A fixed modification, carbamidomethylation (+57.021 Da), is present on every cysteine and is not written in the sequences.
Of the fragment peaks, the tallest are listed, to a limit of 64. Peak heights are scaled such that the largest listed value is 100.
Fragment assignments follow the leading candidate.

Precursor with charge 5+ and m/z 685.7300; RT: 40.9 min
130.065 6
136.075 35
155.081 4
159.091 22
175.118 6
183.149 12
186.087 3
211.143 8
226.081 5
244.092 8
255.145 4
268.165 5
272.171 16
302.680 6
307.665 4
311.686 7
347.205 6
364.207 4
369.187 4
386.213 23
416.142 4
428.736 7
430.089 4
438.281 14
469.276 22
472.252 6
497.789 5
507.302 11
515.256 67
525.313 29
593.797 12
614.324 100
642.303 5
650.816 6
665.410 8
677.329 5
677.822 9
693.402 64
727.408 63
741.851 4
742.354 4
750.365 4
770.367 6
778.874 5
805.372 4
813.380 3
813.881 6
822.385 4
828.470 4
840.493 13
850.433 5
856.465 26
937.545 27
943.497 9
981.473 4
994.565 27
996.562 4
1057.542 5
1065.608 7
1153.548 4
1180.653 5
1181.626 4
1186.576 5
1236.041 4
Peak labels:
y5	614.324
y4	515.256
b7	693.402
y6	727.408
Imm-Y	136.075
b5	525.313
y8	937.545
y9	994.565
b8	856.465
y3	386.213
y8 2+	469.276
Imm-W	159.091
y2	272.171
b4	438.281
y7	840.493
b11 2+	593.797
internal-PL-CO	183.149
b5-H2O	507.302
b9	943.497
b13-NH3 2+	677.822
internal-PL	211.143
a7	665.410
internal-NE	244.092
y10	1065.608
b8 2+	428.736
b6 2+	311.686
b15-NH3 2+	770.367
b16-NH3 2+	813.881
b9 2+	472.252
b7 2+	347.205
b6-H2O 2+	302.680
y1	175.118
b12 2+	650.816
b13-H2O 2+	677.329
internal-NE-H2O	226.081
b10	1057.542
b15 2+	778.874
b12-NH3 2+	642.303
b11	1186.576
y9 2+	497.789
internal-GPL	268.165
a8	828.470
b14-NH3 2+ 13C	742.354
b14 2+	750.365
y2-NH3	255.145
internal-GP	155.081
b16 2+	822.385
b14-NH3 2+	741.851
y5 2+	307.665
y6 2+	364.207
y3-NH3	369.187
internal-GDQD	416.142
b16-H2O 2+	813.380
internal-NA	186.087
Possible peptides:
1. RPAISPAYSNENAQGSWNGDQDAGPLLVENPR as its M+1 isotope: 0.55
2. RPAISPAYSNENAQGSWN(+0.98)GDQDAGPLLVENPR: 0.30
3. another sequence or form: 0.15
Taxon: Homo sapiens | Neutral mass: 3423.614 Da (M+1 peak)

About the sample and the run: Source organism: Homo sapiens. Protein digestion was performed with trypsin. The fragments were produced by HCD.